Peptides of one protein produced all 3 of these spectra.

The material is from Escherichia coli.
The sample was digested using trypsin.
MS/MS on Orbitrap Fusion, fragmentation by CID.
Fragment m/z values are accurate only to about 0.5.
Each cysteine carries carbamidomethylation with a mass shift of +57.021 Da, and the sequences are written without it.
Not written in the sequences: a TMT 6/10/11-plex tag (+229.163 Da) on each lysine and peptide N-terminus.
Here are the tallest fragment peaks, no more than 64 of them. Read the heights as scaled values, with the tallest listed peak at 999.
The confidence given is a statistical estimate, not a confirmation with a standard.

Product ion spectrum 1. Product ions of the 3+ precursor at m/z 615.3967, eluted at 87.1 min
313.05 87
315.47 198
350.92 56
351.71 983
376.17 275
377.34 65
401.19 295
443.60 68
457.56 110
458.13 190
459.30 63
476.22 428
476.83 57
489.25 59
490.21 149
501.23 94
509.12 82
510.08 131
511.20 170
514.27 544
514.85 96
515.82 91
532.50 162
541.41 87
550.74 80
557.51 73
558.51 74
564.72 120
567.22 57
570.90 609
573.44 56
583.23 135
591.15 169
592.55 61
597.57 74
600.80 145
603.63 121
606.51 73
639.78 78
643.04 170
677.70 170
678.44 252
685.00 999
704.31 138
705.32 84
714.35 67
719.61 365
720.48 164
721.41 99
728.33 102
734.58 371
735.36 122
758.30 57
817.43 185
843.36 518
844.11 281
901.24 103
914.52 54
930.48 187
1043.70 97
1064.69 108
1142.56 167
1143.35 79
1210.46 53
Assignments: 476.22: y4, 591.15: y5, 704.31: y6, 817.43: y7, 930.48: y8, 1043.70: y9, 1142.56: y10, 351.71: b2++, 401.19: b3++, 914.52: b4, 514.27: b5++, 570.90: b6++, 685.00: b8++, 728.33: b9++, 719.61: b9-H2O++, 458.13: y4-H2O or b4++
Shortlist:
#1 KDVIILLDSITR [near certain]

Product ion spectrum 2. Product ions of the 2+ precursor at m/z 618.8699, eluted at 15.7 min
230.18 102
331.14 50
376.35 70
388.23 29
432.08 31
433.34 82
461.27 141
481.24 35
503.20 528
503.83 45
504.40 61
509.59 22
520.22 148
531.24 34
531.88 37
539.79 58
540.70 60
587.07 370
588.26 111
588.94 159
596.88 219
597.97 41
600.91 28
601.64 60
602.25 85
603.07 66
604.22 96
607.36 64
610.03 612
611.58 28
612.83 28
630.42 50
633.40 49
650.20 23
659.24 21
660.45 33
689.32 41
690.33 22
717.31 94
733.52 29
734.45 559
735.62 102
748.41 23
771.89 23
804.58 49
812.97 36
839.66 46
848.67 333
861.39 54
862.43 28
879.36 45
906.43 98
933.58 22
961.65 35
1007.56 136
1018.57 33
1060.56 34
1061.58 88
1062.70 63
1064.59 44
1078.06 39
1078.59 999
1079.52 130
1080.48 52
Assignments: 376.35: y1, 433.34: y2, 520.22: y3, 633.40: y4, 734.45: y5, 906.43: y7, 331.14: b1, 388.23: b2, 503.20: b3, 604.22: b4, 717.31: b5, 861.39: b7, 689.32: a5, 610.03: parent-H2O++, 735.62: y5 13C, 862.43: b7 13C
Shortlist:
#1 TGDTISGK [near certain]

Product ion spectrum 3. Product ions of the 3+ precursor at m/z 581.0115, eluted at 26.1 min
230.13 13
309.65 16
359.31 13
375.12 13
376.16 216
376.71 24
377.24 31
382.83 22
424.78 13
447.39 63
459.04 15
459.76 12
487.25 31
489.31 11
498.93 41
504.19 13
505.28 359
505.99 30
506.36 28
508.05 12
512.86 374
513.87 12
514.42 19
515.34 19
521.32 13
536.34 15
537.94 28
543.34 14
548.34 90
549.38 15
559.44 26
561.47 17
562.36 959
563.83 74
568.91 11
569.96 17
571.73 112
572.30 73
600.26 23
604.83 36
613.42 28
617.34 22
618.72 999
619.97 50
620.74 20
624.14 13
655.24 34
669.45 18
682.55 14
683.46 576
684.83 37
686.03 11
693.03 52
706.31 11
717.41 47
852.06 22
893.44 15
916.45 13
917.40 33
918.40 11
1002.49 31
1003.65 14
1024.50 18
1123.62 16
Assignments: 376.16: y1, 505.28: y2, 717.41: y4, 382.83: b5++, 447.39: b6++, 512.86: b7++, 562.36: b8++, 618.72: b9++, 683.46: b10++, 487.25: y2-H2O, 600.26: y3-H2O
Shortlist:
#1 HVQVAEMVIEK [near certain]

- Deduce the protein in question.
  Transcription termination factor Rho (rho, P0AG32).

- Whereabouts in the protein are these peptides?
  TGDTISGK (93-100), HVQVAEMVIEK (239-249), KDVIILLDSITR (258-269).

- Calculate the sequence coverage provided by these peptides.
  Together they cover 31 out of 419 residues (7%).